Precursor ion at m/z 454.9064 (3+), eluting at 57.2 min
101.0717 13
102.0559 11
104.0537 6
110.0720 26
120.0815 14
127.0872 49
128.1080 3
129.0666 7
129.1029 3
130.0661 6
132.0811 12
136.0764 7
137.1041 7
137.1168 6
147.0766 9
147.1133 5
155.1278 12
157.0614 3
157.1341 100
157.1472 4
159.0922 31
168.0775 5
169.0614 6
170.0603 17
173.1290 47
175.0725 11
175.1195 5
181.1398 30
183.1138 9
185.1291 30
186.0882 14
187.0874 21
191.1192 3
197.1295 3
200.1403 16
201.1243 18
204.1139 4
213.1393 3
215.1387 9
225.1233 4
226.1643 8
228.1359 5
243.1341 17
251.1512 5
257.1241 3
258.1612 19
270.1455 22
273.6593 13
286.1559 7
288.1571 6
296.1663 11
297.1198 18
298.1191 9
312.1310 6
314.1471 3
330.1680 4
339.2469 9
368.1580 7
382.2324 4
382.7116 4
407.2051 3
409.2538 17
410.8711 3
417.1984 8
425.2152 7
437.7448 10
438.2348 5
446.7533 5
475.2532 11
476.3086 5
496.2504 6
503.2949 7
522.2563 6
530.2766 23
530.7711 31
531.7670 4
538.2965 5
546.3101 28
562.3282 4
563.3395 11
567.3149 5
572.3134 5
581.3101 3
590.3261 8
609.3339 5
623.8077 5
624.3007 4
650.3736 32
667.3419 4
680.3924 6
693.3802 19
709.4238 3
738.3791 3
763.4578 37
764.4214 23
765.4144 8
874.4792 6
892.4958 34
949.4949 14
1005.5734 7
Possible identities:
1. VWQGQAFHLDR(+6) | 99%
Modifications: a heavy SILAC label on R11
Elemental formula: C56[13C]6H89N19O16
Theoretical neutral mass: 1361.6936 Da
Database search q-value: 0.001
Organism: Homo sapiens
Fragment matches:
y9-NH3^2	530.7711
W immonium	159.0922
y1	181.1398
y4	546.3101
H immonium	110.0720
y9-H2O^2	530.2766
y6	764.4214
y5	693.3802
a2	258.1612
y3	409.2538
y8	949.4949
F immonium	120.0815
Q immonium	101.0717
y4^2	273.6593
y8^2	475.2532
y2	296.1663
b2	286.1559
y10-NH3^2	623.8077
y6^2	382.7116
int. GQA	257.1241
int. QGQ	314.1471

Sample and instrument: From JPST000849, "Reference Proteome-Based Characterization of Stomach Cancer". This one is from Homo sapiens. Conditions of this sample: strain: SNU-16; material: cells; health: stomach cancer; fraction: fraction 6. The peptides result from digestion with trypsin. Spectra from Q Exactive, fragmentation method HCD.